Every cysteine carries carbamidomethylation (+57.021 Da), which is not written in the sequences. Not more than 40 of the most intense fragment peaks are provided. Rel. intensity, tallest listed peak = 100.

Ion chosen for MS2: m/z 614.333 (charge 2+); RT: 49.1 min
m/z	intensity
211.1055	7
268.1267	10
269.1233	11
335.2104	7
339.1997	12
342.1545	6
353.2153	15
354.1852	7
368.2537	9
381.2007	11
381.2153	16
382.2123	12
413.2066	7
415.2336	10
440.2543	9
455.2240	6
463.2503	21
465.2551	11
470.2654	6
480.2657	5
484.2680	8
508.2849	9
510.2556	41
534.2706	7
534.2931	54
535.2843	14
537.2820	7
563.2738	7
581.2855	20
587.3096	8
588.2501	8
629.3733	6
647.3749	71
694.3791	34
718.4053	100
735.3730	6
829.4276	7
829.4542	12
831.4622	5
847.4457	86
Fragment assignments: y5+ (463.2503) | y6+ +A (534.2931) | y7+ +L (647.3749) | y8+ +A (718.4053) | y9+ +E (847.4457) | b2+ +LN(-17.03) (211.1055) | b3+ +G (268.1267) | b4+ +L (381.2153) | b5+ +E (510.2556) | b6+ +A (581.2855) | b7+ +L (694.3791) | y7-H2O+ (629.3733) | y9-H2O+ (829.4542) | b6-H2O+ (563.2738) | a4+ (353.2153)
Call: LN(-17.03)GLEALATTGGK 70%

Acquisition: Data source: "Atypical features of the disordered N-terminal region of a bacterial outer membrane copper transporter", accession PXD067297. The biological material was derived from Caulobacter vibrioides NA1000. Experimental condition: strain: NA1000; medium: PYE. The peptides come from proteins digested with trypsin. Mass spectrometer: timsTOF Pro.